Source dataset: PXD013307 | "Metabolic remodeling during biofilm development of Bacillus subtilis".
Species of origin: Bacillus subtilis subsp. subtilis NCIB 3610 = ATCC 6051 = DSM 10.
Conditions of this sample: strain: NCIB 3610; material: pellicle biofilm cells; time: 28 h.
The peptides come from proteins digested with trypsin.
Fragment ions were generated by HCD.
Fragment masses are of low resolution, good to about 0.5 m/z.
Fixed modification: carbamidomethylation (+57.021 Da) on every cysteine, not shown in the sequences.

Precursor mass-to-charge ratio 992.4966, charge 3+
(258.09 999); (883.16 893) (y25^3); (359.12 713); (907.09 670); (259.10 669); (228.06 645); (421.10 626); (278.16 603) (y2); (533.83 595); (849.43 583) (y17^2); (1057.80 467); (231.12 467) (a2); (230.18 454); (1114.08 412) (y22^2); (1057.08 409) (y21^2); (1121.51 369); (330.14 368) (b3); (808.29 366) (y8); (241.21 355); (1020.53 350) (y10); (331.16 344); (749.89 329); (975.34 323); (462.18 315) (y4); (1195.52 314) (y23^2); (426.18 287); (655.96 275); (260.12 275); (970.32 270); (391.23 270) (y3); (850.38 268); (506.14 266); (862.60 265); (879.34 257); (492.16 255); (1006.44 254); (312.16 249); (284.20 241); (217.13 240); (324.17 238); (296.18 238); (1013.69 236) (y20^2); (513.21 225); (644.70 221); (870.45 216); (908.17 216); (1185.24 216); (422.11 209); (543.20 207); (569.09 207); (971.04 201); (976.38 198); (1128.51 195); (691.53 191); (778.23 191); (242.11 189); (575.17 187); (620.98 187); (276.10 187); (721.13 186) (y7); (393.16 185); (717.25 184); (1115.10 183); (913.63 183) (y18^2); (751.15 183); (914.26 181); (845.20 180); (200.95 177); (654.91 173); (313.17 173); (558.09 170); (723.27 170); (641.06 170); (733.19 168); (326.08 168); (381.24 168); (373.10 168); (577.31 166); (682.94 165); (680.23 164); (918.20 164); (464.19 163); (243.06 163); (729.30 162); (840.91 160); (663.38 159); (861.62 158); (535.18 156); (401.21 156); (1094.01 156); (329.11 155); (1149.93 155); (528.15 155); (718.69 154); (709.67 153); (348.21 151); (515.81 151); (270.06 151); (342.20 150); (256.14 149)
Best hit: EEAPCYISSLKPSIGHGELVSGMAALMK - 99%
PTMs: only the fixed ones
Precursor mass error: +2.6 ppm
Intensity explained: 22%
Bond coverage: 13 of 27
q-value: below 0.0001
Protein's organism: Bacillus subtilis
Stretches of unproven order: E1-A3, P4-C5, S9-L10, P12-E18, L19-V20, G22-A24, M27-K28